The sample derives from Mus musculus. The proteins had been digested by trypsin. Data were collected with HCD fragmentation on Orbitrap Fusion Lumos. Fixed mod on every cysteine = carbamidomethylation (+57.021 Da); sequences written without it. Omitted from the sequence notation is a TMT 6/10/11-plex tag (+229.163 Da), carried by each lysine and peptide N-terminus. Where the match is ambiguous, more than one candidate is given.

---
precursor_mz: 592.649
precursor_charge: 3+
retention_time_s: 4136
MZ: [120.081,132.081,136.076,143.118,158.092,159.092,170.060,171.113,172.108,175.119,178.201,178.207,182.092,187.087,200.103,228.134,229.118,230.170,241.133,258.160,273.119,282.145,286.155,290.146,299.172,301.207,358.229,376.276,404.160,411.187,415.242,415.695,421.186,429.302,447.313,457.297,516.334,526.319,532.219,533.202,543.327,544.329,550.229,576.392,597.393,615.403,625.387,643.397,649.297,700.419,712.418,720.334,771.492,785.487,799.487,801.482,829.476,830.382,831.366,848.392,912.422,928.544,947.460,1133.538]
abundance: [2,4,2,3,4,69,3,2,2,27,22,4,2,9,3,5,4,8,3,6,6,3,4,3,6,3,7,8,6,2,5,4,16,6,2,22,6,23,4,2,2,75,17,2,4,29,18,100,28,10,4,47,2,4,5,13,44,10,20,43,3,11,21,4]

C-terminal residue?
Arginine, written R.

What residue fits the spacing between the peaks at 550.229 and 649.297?
The spacing of 99.068 matches valine (V), whose residue mass is 99.068.

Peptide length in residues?
14 residues in total.

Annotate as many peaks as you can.
- 175.12: y1 +R
- 290.15: y2 +D
- 421.19: y3 +M
- 550.23: y4 +E
- 649.30: y5 +V
- 720.33: y6 +A
- 848.39: y7 +Q
- 947.46: y8 +V
- 1133.54: y9 +W
- 301.21: b1 +A
- 358.23: b2 +G
- 457.30: b3 +V
- 544.33: b4 +S
- 643.40: b5 +V
- 829.48: b6 +W
- 928.54: b7 +V
- 158.09: y1-NH3
- 273.12: y2-NH3
- 404.16: y3-NH3
- 532.22: y4-H2O
- 533.20: y4-NH3
- 830.38: y7-H2O
- 831.37: y7-NH3
- 415.70: y7-H2O 2+
- 526.32: b4-H2O
- 625.39: b5-H2O
- 429.30: a3
- 516.33: a4
- 615.40: a5
- 801.48: a6
- 143.12: internal AV-CO
- 171.11: internal AV
- 172.11: internal QA-CO
- 200.10: internal QA
- 228.13: internal VQ
- 229.12: internal VE
- 258.16: internal VW-CO
- 286.16: internal VW
- 299.17: internal VQA
- 159.09: immonium W
- 230.17: cleaved tag

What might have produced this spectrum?
AGVSVWVQAVEMDR
Assignment confidence: 99%

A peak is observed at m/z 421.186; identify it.
m/z 421.186: y3, the last 3 residues (MDR), charge 1+.

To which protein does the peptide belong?
START domain-containing protein 10 (Stard10, Q9JMD3), residues 50 to 63.